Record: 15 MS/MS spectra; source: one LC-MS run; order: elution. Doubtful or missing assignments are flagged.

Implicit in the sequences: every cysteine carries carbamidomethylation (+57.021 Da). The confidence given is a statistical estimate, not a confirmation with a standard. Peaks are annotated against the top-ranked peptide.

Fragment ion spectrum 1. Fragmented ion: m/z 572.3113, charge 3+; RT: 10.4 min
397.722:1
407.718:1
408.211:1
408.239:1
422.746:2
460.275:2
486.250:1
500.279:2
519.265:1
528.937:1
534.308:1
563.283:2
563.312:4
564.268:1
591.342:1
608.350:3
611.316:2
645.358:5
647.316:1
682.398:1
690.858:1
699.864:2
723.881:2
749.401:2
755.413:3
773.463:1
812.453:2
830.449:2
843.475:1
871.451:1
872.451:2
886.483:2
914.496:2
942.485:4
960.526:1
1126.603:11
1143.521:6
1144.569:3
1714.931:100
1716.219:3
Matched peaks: {"y8++": 422.75, "b4": 500.28, "y6": 645.36, "b12-H2O++": 690.86, "b12++": 699.86, "b13++": 749.40, "y7": 773.46, "b7": 871.45, "a8": 914.50, "b8": 942.49, "precursor": 1714.93}
Leading candidate: LRTELEEAKAQEVAK, good, 90%
Elemental formula: C73H127N21O26 | Observed mass: 1713.912 Da

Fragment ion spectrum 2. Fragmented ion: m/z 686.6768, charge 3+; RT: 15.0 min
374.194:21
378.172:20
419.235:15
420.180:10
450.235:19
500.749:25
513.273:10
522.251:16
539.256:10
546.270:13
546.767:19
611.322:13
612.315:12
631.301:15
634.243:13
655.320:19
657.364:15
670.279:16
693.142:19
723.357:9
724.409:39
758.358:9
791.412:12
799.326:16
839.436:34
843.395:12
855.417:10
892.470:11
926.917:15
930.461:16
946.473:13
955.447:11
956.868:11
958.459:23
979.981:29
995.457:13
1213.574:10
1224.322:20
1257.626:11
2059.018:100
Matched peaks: {"y5": 611.32, "y6": 724.41, "y13-H2O++": 791.41, "y7": 839.44, "y16++": 979.98}
Leading candidate: VTEENKQQYVDLVAEHR, good, 85%
Elemental formula: C88H140N26O31 | Observed mass: 2057.009 Da

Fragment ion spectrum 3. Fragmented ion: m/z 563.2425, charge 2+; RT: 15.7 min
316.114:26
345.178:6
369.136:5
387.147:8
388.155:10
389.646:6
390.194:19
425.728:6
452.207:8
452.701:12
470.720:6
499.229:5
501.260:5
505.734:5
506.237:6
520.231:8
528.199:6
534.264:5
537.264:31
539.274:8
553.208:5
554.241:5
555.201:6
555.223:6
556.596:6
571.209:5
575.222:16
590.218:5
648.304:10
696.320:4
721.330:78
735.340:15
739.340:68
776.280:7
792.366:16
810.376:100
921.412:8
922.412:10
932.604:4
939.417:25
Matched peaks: {"b3": 316.11, "y4-NH3": 520.23, "y4": 537.26, "precursor-H2O++": 554.24, "b5-H2O": 571.21, "y6-H2O": 792.37, "y6": 810.38, "y7-H2O": 921.41, "y7-NH3": 922.41, "y7": 939.42}
Leading candidate: GEECLQFDK, tentative, 45%
Observed mass: 1124.470 Da

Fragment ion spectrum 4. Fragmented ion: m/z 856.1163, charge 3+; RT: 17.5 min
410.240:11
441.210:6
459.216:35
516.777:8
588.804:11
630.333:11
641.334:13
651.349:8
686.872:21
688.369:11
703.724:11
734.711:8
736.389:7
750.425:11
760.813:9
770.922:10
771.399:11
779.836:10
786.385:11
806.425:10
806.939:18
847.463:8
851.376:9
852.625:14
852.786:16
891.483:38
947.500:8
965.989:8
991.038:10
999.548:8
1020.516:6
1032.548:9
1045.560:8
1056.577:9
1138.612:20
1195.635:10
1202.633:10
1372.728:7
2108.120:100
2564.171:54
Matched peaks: no ion series assigned
Leading candidate: no reliable match
Observed mass: 2565.327 Da

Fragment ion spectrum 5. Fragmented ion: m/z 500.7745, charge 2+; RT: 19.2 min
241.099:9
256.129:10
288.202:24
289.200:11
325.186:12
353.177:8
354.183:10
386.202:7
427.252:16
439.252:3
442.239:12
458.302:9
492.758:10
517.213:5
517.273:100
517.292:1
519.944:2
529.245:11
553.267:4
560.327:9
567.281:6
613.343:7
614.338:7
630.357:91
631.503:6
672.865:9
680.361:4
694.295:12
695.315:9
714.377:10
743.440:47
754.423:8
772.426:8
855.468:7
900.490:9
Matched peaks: {"y2": 288.20, "b3-H2O": 353.18, "y3-NH3": 386.20, "y7-H2O++": 427.25, "y4": 517.27, "y5": 630.36, "y6": 743.44}
Leading candidate: EQLINDLR, good, 85%
Elemental formula: C42H73N13O15 | Observed mass: 999.534 Da

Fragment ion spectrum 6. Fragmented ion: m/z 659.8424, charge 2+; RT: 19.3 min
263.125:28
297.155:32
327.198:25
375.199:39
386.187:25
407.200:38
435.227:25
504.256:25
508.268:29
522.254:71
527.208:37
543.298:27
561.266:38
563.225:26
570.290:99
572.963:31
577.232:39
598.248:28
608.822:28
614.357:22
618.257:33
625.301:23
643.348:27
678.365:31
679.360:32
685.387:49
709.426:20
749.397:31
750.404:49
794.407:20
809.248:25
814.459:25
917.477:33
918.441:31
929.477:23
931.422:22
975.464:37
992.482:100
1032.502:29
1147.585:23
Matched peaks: {"b3": 327.20, "y7++": 375.20, "b5": 570.29, "y6-CH4SO": 614.36, "y6": 678.37, "y7": 749.40, "b8-NH3": 794.41, "y9-NH3": 975.46, "y9": 992.48}
Leading candidate: NLVNEAGIM(ox)SVR, speculative, 35%
Observed mass: 1317.670 Da

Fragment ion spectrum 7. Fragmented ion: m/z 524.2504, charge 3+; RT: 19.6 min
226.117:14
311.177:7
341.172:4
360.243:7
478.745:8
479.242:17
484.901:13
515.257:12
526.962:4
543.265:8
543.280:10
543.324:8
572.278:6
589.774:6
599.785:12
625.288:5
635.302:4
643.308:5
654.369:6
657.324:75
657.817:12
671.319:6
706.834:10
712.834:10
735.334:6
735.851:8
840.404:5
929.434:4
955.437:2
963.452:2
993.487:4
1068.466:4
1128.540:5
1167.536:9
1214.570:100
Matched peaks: {"y7++": 478.75, "y8++": 543.27, "y4": 572.28, "y10++": 657.32, "b11++": 712.83, "b9-H2O": 1128.54, "y9": 1214.57}
Leading candidate: EQVEERLDFYDK, good, 95%
Elemental formula: C69H103N17O25 | Observed mass: 1569.729 Da

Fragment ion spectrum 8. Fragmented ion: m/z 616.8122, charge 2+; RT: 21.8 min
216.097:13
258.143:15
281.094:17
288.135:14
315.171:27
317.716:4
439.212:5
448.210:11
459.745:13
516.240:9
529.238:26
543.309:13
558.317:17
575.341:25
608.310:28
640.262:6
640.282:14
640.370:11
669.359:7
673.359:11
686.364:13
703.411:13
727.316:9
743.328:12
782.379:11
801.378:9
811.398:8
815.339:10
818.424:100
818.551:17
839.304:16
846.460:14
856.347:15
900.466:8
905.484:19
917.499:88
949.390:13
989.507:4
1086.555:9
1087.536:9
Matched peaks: {"int QS": 216.10, "a2": 288.14, "int WVDQ": 529.24, "y5-NH3": 558.32, "y5": 575.34, "precursor-NH3++": 608.31, "b5-H2O": 640.28, "y6-NH3": 686.36, "y6": 703.41, "b6-H2O": 727.32, "y7": 818.42, "b7-H2O": 856.35, "y8-NH3": 900.47, "y8": 917.50, "y9-NH3": 1086.56}
Leading candidate: EWVDQSEVLK, good, 90%
Elemental formula: C55H85N13O19 | Observed mass: 1231.610 Da

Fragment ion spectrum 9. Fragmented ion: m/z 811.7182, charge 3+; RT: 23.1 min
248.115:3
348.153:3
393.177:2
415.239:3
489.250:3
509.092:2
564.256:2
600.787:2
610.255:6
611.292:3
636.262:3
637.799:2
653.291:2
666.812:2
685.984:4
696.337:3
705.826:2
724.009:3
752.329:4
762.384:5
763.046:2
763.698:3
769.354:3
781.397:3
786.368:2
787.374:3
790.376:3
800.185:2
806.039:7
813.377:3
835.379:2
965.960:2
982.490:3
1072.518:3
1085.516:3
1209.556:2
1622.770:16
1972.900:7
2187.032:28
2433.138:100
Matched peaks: no ion series assigned
Leading candidate: none found
Observed mass: 2432.133 Da

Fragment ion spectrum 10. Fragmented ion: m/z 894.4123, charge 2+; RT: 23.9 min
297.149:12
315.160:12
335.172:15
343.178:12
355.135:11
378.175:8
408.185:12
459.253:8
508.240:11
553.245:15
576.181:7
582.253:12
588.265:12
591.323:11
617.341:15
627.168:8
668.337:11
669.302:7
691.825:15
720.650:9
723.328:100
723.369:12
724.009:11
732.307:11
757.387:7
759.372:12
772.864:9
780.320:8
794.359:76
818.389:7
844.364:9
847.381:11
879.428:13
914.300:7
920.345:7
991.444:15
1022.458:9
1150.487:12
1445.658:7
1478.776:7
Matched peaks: no ion series assigned
Leading candidate: unidentified
Observed mass: 1786.810 Da

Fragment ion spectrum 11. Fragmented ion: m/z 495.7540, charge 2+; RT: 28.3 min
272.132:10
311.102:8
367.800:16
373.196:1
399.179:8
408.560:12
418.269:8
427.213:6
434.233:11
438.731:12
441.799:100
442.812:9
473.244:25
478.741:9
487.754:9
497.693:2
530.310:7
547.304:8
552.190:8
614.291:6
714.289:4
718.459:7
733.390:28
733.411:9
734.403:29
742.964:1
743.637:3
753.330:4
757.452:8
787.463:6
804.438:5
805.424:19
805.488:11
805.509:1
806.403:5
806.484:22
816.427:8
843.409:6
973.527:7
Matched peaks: {"y4": 418.27, "y5": 547.30, "y6": 733.39, "y7": 804.44}
Leading candidate: WAWEGTLK, good, 90%
Elemental formula: C48H67N11O12 | Observed mass: 989.493 Da

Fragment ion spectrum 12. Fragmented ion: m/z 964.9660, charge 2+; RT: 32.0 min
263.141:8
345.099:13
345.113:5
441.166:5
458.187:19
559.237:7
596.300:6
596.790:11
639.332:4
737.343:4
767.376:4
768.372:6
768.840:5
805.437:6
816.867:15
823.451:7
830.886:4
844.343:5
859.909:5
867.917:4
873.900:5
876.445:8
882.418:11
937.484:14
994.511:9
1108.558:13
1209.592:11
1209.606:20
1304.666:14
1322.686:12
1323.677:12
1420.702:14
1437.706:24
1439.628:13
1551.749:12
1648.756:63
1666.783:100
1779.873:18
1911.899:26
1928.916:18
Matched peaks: no ion series assigned
Leading candidate: none found
Observed mass: 1927.917 Da

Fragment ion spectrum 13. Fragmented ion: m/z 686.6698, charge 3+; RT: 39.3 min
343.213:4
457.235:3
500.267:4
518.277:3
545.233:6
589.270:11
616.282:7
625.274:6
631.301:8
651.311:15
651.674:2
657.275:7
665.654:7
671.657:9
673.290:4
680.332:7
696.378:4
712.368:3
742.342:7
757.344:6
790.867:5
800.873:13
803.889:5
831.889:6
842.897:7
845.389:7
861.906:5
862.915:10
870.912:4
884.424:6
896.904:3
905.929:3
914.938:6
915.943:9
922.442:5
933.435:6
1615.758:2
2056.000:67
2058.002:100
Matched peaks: no ion series assigned
Leading candidate: none found
Observed mass: 2056.988 Da

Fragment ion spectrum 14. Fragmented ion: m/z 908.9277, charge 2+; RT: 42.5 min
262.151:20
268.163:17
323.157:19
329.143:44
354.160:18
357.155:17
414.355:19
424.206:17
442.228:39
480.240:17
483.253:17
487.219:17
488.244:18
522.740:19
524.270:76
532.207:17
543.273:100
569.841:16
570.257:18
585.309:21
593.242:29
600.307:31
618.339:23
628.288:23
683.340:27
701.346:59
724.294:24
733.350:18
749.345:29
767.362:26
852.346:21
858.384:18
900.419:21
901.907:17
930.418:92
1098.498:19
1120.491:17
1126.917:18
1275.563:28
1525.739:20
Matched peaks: no ion series assigned
Leading candidate: not identified
Observed mass: 1815.841 Da

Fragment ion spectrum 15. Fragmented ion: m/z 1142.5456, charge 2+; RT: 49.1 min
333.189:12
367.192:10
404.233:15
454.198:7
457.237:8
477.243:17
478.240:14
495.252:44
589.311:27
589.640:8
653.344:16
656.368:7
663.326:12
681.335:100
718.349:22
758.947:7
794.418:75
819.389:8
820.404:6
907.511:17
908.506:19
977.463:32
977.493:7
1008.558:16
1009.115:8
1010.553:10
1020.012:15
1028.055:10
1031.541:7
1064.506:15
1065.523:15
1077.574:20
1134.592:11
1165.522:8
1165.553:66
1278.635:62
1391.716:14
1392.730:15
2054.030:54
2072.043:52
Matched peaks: no ion series assigned
Leading candidate: none found
Observed mass: 2283.077 Da

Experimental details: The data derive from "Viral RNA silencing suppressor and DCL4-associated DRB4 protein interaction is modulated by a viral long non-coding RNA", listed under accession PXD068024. The biological source of the sample is Nicotiana benthamiana. Agroinfiltrated leaves; biotin 200 µM for 6 h; RIPA lysis, desalting, streptavidin bead enrichment, on-bead trypsin digestion; nanoElute 2 with timsTOF Pro 2, DDA. Anti-Flag immunoprecipitation runs on Q Exactive Plus. Conditions of this sample: material: leaf; treatment: TurboID-EYFP-p14 (bait); extract: streptavidin enrichment of biotinylated proteins; dose: 200 µM biotin; time: 40 h post-infiltration plus 6 h biotin; method: timsTOF Pro 2, DDA. For digestion, trypsin was used.